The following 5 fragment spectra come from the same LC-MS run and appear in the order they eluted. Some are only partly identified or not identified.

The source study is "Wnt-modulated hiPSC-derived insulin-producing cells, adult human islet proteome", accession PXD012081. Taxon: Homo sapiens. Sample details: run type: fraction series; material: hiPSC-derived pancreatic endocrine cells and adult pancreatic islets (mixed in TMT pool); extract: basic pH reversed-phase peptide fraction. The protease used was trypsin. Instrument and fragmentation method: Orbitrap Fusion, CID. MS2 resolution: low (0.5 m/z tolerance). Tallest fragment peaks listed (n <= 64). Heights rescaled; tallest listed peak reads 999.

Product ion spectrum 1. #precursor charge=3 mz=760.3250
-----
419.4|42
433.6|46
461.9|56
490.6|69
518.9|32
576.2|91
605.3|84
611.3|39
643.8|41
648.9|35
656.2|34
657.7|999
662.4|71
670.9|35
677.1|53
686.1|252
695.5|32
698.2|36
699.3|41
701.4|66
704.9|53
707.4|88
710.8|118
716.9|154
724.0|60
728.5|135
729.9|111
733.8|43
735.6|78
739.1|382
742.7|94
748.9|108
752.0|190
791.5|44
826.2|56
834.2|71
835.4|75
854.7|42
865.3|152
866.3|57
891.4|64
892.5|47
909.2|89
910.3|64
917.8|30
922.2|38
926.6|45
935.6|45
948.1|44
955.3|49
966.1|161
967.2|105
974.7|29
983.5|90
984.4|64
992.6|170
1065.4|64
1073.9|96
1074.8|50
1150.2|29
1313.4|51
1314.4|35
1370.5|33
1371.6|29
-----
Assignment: (tmt)-NM(ox)GGPYGGGNYGPGGSGGSGGYGG
ID confidence: probable
PTMs: a TMT 6/10/11-plex tag on the N-terminus and oxidation on M2 | Molecular formula: C92[13C]4H136N27[15N]O35S | Mass error: -0.7 ppm | Bond coverage: 8 of 23 | Protein match: Heterogeneous nuclear ribonucleoproteins A2/B1 (HNRNPA2B1, P22626) | Precursor neutral mass: 2277.953 Da
Peak annotations:
-----
419.4|42 <?>
433.6|46 <?>
461.9|56 <?>
490.6|69 <?>
518.9|32 <?>
576.2|91 <?>
605.3|84 <b4>
611.3|39 <?>
643.8|41 <?>
648.9|35 <?>
656.2|34 <?>
657.7|999 <b11^2+>
662.4|71 <?>
670.9|35 <?>
677.1|53 <?>
686.1|252 <b12^2+>
695.5|32 <?>
698.2|36 <y9>
699.3|41 <?>
701.4|66 <?>
704.9|53 <?>
707.4|88 <?>
710.8|118 <?>
716.9|154 <?>
724.0|60 <?>
728.5|135 <?>
729.9|111 <?>
733.8|43 <?>
735.6|78 <?>
739.1|382 <?>
742.7|94 <?>
748.9|108 <?>
752.0|190 <?>
791.5|44 <?>
826.2|56 <?>
834.2|71 <?>
835.4|75 <?>
854.7|42 <?>
865.3|152 <b6>
866.3|57 <b6 13C>
891.4|64 <?>
892.5|47 <?>
909.2|89 <y12>
910.3|64 <y12 13C>
917.8|30 <?>
922.2|38 <b7>
926.6|45 <?>
935.6|45 <?>
948.1|44 <?>
955.3|49 <?>
966.1|161 <y13>
967.2|105 <y13 13C>
974.7|29 <?>
983.5|90 <b21-H2O^2+>
984.4|64 <?>
992.6|170 <b21^2+>
1065.4|64 <?>
1073.9|96 <b22^2+>
1074.8|50 <?>
1150.2|29 <?>
1313.4|51 <b11>
1314.4|35 <b11 13C>
1370.5|33 <b12>
1371.6|29 <b12 13C>
-----

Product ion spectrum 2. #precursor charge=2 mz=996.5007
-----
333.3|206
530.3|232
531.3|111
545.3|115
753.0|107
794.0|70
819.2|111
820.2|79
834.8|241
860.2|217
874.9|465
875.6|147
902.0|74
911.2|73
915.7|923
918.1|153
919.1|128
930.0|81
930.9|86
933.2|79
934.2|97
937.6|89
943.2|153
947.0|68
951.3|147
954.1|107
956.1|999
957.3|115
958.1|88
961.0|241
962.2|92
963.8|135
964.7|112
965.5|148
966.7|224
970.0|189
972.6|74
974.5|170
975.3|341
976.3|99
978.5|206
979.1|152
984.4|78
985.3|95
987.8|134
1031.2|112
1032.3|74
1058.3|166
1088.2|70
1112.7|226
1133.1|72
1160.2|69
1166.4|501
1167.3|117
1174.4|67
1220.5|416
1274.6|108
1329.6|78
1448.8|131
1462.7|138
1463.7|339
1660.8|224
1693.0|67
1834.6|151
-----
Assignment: (tmt)-ANDC(cam)EVLTTLTPDTGR
ID confidence: possible
Precursor neutral mass: 1990.987 Da
Peak annotations:
-----
333.3|206 <?>
530.3|232 <b3>
531.3|111 <b3 13C>
545.3|115 <?>
753.0|107 <?>
794.0|70 <?>
819.2|111 <b5>
820.2|79 <?>
834.8|241 <?>
860.2|217 <y8>
874.9|465 <?>
875.6|147 <?>
902.0|74 <?>
911.2|73 <?>
915.7|923 <?>
918.1|153 <b6>
919.1|128 <?>
930.0|81 <?>
930.9|86 <?>
933.2|79 <?>
934.2|97 <?>
937.6|89 <?>
943.2|153 <y9-H2O>
947.0|68 <?>
951.3|147 <?>
954.1|107 <?>
956.1|999 <?>
957.3|115 <?>
958.1|88 <?>
961.0|241 <y9>
962.2|92 <y9 13C>
963.8|135 <?>
964.7|112 <?>
965.5|148 <?>
966.7|224 <?>
970.0|189 <?>
972.6|74 <?>
974.5|170 <?>
975.3|341 <?>
976.3|99 <?>
978.5|206 <?>
979.1|152 <?>
984.4|78 <?>
985.3|95 <?>
987.8|134 <?>
1031.2|112 <b7>
1032.3|74 <b7 13C>
1058.3|166 <?>
1088.2|70 <?>
1112.7|226 <?>
1133.1|72 <?>
1160.2|69 <?>
1166.4|501 <?>
1167.3|117 <?>
1174.4|67 <?>
1220.5|416 <?>
1274.6|108 <?>
1329.6|78 <b10-NH3>
1448.8|131 <?>
1462.7|138 <y13>
1463.7|339 <?>
1660.8|224 <?>
1693.0|67 <?>
1834.6|151 <?>
-----

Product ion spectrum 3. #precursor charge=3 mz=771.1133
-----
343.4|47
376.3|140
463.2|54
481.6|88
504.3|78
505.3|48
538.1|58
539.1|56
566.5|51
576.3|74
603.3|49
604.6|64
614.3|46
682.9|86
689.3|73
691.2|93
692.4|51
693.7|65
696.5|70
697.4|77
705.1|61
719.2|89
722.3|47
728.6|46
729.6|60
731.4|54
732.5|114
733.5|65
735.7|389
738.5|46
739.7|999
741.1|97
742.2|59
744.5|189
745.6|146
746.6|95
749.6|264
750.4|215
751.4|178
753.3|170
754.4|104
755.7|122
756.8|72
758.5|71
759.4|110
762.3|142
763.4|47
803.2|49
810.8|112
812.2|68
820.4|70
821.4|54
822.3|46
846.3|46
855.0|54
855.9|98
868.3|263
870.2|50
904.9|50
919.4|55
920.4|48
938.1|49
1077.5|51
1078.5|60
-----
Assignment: (tmt)-VREHPLLGPYVEDLSK(tmt) with an M+1 precursor
ID confidence: confident
PTMs: a TMT 6/10/11-plex tag on the N-terminus and a TMT 6/10/11-plex tag on K16 | Molecular formula: C100[13C]8H174N24[15N]2O29 | Bond coverage: 8 of 15 | Precursor neutral mass: 2310.318 Da (M+1 peak)
Peak annotations:
-----
343.4|47 <?>
376.3|140 <y1>
463.2|54 <y2>
481.6|88 <b6^2+>
504.3|78 <?>
505.3|48 <?>
538.1|58 <?>
539.1|56 <?>
566.5|51 <?>
576.3|74 <y3>
603.3|49 <?>
604.6|64 <?>
614.3|46 <b3>
682.9|86 <?>
689.3|73 <?>
691.2|93 <y4>
692.4|51 <?>
693.7|65 <?>
696.5|70 <b10^2+>
697.4|77 <?>
705.1|61 <?>
719.2|89 <?>
722.3|47 <?>
728.6|46 <?>
729.6|60 <?>
731.4|54 <?>
732.5|114 <?>
733.5|65 <?>
735.7|389 <?>
738.5|46 <?>
739.7|999 <?>
741.1|97 <?>
742.2|59 <?>
744.5|189 <?>
745.6|146 <?>
746.6|95 <?>
749.6|264 <?>
750.4|215 <?>
751.4|178 <?>
753.3|170 <?>
754.4|104 <?>
755.7|122 <?>
756.8|72 <?>
758.5|71 <?>
759.4|110 <?>
762.3|142 <?>
763.4|47 <?>
803.2|49 <?>
810.8|112 <b12^2+>
812.2|68 <?>
820.4|70 <y5>
821.4|54 <?>
822.3|46 <?>
846.3|46 <?>
855.0|54 <?>
855.9|98 <?>
868.3|263 <b13^2+>
870.2|50 <?>
904.9|50 <?>
919.4|55 <y6>
920.4|48 <?>
938.1|49 <?>
1077.5|51 <?>
1078.5|60 <?>
-----

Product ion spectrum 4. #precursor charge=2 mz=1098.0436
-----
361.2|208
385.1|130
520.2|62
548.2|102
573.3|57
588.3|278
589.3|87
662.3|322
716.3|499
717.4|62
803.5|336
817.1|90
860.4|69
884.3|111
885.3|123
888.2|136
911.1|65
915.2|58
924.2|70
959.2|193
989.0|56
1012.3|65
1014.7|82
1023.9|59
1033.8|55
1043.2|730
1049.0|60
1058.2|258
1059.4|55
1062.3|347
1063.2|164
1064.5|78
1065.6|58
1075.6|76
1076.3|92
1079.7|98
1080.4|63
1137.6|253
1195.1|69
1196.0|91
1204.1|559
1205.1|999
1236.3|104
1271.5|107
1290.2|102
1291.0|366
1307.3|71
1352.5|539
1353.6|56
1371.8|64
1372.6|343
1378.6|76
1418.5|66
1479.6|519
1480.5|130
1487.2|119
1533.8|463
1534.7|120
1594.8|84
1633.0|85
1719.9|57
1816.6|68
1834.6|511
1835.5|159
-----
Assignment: (tmt)-GTGGVDTAAVGGVFDVSN(deam)ADR
ID confidence: confident
PTMs: a TMT 6/10/11-plex tag on the N-terminus and deamidation on N18 | Molecular formula: C89[13C]4H148N25[15N]O35 | Mass error: +1.0 ppm | Bond coverage: 13 of 20 | Protein match: Creatine kinase B-type (CKB, P12277) | Precursor neutral mass: 2194.073 Da
Peak annotations:
-----
361.2|208 <y3>
385.1|130 <?>
520.2|62 <?>
548.2|102 <?>
573.3|57 <a5>
588.3|278 <?>
589.3|87 <?>
662.3|322 <y6>
716.3|499 <b6>
717.4|62 <b6 13C>
803.5|336 <?>
817.1|90 <b7>
860.4|69 <a8>
884.3|111 <?>
885.3|123 <?>
888.2|136 <b8>
911.1|65 <?>
915.2|58 <?>
924.2|70 <y8>
959.2|193 <b9>
989.0|56 <?>
1012.3|65 <?>
1014.7|82 <?>
1023.9|59 <?>
1033.8|55 <?>
1043.2|730 <?>
1049.0|60 <?>
1058.2|258 <?>
1059.4|55 <?>
1062.3|347 <?>
1063.2|164 <?>
1064.5|78 <?>
1065.6|58 <?>
1075.6|76 <?>
1076.3|92 <?>
1079.7|98 <?>
1080.4|63 <y10>
1137.6|253 <y11>
1195.1|69 <?>
1196.0|91 <?>
1204.1|559 <?>
1205.1|999 <?>
1236.3|104 <y12>
1271.5|107 <b13>
1290.2|102 <?>
1291.0|366 <?>
1307.3|71 <?>
1352.5|539 <?>
1353.6|56 <?>
1371.8|64 <?>
1372.6|343 <?>
1378.6|76 <y14>
1418.5|66 <b14>
1479.6|519 <y15>
1480.5|130 <y15 13C>
1487.2|119 <?>
1533.8|463 <b15>
1534.7|120 <b15 13C>
1594.8|84 <y16>
1633.0|85 <b16>
1719.9|57 <b17>
1816.6|68 <b18-H2O>
1834.6|511 <b18>
1835.5|159 <b18 13C>
-----

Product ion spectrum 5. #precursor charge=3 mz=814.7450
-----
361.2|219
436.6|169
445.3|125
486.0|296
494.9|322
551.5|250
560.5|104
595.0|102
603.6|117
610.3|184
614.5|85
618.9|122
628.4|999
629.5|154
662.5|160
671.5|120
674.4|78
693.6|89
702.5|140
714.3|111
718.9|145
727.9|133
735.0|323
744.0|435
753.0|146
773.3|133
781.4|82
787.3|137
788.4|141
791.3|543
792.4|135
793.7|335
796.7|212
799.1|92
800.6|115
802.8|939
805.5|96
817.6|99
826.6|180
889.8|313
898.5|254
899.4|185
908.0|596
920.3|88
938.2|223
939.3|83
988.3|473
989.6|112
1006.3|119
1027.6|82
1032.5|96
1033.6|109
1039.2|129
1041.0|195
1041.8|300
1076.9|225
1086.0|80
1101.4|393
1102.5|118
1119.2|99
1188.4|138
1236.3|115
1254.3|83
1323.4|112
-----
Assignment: (tmt)-D(-h2o)LYANTVLSGGTTM(ox)YPGIADR
ID confidence: probable
PTMs: a TMT 6/10/11-plex tag on the N-terminus, dehydration on D1 and oxidation on M14 | Molecular formula: C104[13C]4H169N26[15N]O35S | Mass error: +1.3 ppm | Bond coverage: 11 of 20 | Precursor neutral mass: 2441.213 Da
Peak annotations:
-----
361.2|219 <y3>
436.6|169 <?>
445.3|125 <?>
486.0|296 <?>
494.9|322 <b7^2+>
551.5|250 <?>
560.5|104 <?>
595.0|102 <?>
603.6|117 <?>
610.3|184 <y6-H2O>
614.5|85 <?>
618.9|122 <?>
628.4|999 <y6>
629.5|154 <y6 13C>
662.5|160 <?>
671.5|120 <y13^2+>
674.4|78 <b4>
693.6|89 <?>
702.5|140 <b12^2+>
714.3|111 <?>
718.9|145 <?>
727.9|133 <y14^2+>
735.0|323 <?>
744.0|435 <b13-H2O^2+>
753.0|146 <b13^2+>
773.3|133 <y7-H2O>
781.4|82 <?>
787.3|137 <?>
788.4|141 <b5>
791.3|543 <y7>
792.4|135 <y7 13C>
793.7|335 <?>
796.7|212 <?>
799.1|92 <?>
800.6|115 <?>
802.8|939 <?>
805.5|96 <?>
817.6|99 <?>
826.6|180 <b14^2+>
889.8|313 <?>
898.5|254 <?>
899.4|185 <?>
908.0|596 <b15^2+>
920.3|88 <y18^2+ or y8-H2O>
938.2|223 <y8>
939.3|83 <y8 13C>
988.3|473 <b7>
989.6|112 <?>
1006.3|119 <?>
1027.6|82 <?>
1032.5|96 <b18-H2O^2+>
1033.6|109 <?>
1039.2|129 <?>
1041.0|195 <?>
1041.8|300 <b18^2+>
1076.9|225 <b19^2+>
1086.0|80 <?>
1101.4|393 <b8>
1102.5|118 <b8 13C>
1119.2|99 <?>
1188.4|138 <b9>
1236.3|115 <?>
1254.3|83 <y12>
1323.4|112 <?>
-----